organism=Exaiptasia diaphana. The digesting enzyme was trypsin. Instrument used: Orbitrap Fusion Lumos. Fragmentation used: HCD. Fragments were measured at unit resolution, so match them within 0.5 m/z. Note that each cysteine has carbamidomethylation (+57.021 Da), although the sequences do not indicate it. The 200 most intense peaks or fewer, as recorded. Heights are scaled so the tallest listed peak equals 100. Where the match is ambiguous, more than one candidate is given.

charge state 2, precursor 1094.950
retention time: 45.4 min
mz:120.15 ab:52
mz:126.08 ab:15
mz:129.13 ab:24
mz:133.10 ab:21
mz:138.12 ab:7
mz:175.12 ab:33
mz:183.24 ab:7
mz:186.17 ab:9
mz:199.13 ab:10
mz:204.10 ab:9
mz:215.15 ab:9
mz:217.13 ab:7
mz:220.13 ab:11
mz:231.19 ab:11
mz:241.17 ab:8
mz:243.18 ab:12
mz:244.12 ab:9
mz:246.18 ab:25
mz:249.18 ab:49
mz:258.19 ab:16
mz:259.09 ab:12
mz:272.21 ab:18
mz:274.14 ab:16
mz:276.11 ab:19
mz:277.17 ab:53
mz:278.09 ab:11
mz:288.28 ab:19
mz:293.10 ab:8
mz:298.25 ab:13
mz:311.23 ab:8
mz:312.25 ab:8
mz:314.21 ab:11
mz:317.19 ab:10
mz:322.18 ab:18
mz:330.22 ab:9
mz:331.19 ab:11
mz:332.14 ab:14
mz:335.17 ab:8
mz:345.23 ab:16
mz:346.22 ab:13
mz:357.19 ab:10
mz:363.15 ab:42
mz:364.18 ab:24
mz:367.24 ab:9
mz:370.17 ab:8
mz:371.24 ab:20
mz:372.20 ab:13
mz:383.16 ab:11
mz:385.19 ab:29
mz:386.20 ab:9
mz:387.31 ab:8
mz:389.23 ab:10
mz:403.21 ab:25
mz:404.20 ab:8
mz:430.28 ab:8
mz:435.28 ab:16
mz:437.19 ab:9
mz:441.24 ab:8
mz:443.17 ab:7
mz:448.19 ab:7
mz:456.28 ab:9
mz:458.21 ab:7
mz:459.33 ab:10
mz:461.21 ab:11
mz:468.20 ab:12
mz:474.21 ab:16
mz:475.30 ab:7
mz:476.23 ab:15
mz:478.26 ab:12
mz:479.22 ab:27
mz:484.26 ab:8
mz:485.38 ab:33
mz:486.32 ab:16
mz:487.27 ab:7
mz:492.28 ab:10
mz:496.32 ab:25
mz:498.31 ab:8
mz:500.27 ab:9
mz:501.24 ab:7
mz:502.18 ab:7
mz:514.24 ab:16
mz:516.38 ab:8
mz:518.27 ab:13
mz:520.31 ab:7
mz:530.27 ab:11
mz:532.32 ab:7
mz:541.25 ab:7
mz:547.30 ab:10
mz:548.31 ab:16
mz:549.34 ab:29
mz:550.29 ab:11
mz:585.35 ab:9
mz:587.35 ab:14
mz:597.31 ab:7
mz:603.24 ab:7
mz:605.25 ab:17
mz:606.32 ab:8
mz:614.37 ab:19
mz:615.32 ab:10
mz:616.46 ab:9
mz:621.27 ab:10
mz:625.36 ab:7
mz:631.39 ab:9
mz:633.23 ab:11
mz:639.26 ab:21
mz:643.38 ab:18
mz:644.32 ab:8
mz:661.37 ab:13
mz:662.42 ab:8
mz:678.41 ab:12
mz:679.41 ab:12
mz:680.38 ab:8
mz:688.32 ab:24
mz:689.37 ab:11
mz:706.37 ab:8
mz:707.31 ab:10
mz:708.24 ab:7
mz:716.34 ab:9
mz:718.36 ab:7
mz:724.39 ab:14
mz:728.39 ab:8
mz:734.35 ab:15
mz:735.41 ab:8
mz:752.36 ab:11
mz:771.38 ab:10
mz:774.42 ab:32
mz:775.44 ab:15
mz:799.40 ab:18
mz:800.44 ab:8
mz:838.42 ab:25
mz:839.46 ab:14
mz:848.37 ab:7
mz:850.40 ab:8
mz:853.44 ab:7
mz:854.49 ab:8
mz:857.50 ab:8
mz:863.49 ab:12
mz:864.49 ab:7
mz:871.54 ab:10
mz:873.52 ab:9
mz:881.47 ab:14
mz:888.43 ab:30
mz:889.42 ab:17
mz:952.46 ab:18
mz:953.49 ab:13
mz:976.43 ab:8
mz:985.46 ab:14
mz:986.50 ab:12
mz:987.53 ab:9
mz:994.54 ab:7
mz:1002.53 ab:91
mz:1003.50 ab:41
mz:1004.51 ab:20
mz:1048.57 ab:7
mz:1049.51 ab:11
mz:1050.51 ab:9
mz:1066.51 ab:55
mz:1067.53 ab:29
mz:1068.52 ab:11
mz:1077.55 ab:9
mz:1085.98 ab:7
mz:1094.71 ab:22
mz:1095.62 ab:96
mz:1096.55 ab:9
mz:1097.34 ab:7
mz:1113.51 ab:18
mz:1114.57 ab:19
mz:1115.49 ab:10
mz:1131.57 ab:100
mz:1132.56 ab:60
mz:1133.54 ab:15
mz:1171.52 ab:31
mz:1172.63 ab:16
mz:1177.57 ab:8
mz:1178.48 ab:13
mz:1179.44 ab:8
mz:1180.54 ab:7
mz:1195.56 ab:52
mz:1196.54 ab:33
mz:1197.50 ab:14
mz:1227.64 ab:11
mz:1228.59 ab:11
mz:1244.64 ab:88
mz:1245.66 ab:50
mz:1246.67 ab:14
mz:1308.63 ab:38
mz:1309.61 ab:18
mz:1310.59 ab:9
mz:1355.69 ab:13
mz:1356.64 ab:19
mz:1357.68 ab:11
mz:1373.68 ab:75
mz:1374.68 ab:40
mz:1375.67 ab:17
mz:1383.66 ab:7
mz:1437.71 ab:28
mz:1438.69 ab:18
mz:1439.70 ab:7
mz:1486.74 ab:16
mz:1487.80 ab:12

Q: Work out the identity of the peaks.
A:
175.12	y1 +R
322.18	y2 +M(ox)
435.28	y3 +L
549.34	y4 +N
678.41	y5 +E
838.42	y6 +C
952.46	y7 +N
1066.51	y8 +N
1195.56	y9 +E
1308.63	y10 +L
1437.71	y11 +E
277.17	b2 +FE
364.18	b3 +S
479.22	b4 +D
639.26	b5 +C
752.36	b6 +I
881.47	b7 +E
994.54	b8 +L
532.32	y4-NH3
661.37	y5-NH3
1048.57	y8-H2O
1049.51	y8-NH3
1177.57	y9-H2O
1178.48	y9-NH3
461.21	b4-H2O
621.27	b5-H2O
734.35	b6-H2O
976.43	b8-H2O
249.18	a2
724.39	a6
853.44	a7
1085.98	p-H2O++
550.29	y4 iso1
735.41	b6-H2O iso1
839.46	y6 iso1
953.49	y7 iso1
1050.51	y8-NH3 iso1
1067.53	y8 iso1
1179.44	y9-NH3 iso1
1196.54	y9 iso1
1309.61	y10 iso1
1438.69	y11 iso1

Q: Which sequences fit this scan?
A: {"FESDCIELENNCENLM(ox)R": "confident, 99%"}

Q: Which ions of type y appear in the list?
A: y1, y2, y3, y4, y5, y6, y7, y8, y9, y10 and y11.

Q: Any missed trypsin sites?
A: Zero.